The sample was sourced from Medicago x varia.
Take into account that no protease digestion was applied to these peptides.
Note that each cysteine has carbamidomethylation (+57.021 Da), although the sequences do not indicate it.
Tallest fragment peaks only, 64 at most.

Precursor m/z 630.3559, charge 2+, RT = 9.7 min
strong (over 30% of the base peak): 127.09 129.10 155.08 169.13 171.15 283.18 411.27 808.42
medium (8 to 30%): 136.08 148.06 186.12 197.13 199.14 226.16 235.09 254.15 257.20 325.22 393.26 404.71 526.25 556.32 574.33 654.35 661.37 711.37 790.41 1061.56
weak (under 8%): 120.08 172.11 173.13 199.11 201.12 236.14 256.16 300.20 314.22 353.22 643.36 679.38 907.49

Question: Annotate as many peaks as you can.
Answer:
148.06  y1 +E
235.09  y2 +S
526.25  y4 +KY
654.35  y5 +K
711.37  y6 +G
808.42  y7 +P
404.71  y7++
907.49  y8 +V
1061.56  y10 +GP
199.14  b2 +VV
256.16  b3 +G
353.22  b4 +P
790.41  y7-H2O
171.15  a2
325.22  a4
254.15  int VGP
283.18  int PGK
314.22  int GKK
411.27  int PGKK
574.33  int PGKKY
661.37  int PGKKYS
136.08  imm. Y

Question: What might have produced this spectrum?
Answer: VVGPVPGKKYSE
Chance of being right: 99%
Lower-ranked matches: none found

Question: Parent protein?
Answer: Cytochrome f (petA, A0A2Z4KH30, Medicago sativa), residues 154 to 165 (shared; other genes: 2).

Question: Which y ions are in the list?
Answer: y1, y2, y4, y5, y6, y7, y8 and y10.

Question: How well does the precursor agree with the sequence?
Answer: m/z calculated: 630.3533. Resulting error: +4.1 ppm.